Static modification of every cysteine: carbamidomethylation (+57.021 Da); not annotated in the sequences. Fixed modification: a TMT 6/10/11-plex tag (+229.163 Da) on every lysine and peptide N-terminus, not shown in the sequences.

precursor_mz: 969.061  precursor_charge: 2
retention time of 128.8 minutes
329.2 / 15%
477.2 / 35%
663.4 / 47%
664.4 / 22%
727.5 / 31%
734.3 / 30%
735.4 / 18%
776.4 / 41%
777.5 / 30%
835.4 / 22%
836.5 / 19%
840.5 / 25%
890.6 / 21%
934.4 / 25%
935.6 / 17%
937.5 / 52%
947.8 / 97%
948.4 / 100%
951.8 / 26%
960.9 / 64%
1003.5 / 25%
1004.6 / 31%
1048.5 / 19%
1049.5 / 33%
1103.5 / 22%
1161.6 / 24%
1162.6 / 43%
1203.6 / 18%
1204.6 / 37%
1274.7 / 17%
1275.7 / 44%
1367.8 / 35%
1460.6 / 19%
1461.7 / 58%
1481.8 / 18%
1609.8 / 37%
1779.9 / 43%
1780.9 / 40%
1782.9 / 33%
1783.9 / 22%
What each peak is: 329.2 = b1, 477.2 = y2, 663.4 = y4, 664.4 = y4 isotope, 734.3 = b4, 735.4 = b4 isotope, 776.4 = y5, 835.4 = b5, 934.4 = b6, 935.6 = b6 isotope, 960.9 = p-NH3++, 1003.5 = y7, 1048.5 = b7, 1161.6 = b8, 1203.6 = y9, 1274.7 = b9, 1460.6 = b11
Candidates: {"VQNYTVNILGETK": "99%"}
Explained intensity: 34%
Protein: Activity-dependent neuroprotector homeobox protein 2 (ADNP2, Q6IQ32)
Taxon: Homo sapiens

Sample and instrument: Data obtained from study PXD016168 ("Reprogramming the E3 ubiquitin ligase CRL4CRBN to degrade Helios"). The material is from Homo sapiens. Conditions of this sample: run type: fraction series; strain: Jurkat; material: cells; health: T-cell acute lymphoblastic leukemia cell line; time: 4 hours; tmt channels: vehicle (DMSO) x3, ALV1 1 µM, ALV2 1 µM; fraction: 4. The sample was digested using trypsin. Instrument: Orbitrap Fusion Lumos, CID. Low-resolution MS/MS; allow 0.5 m/z on fragment masses.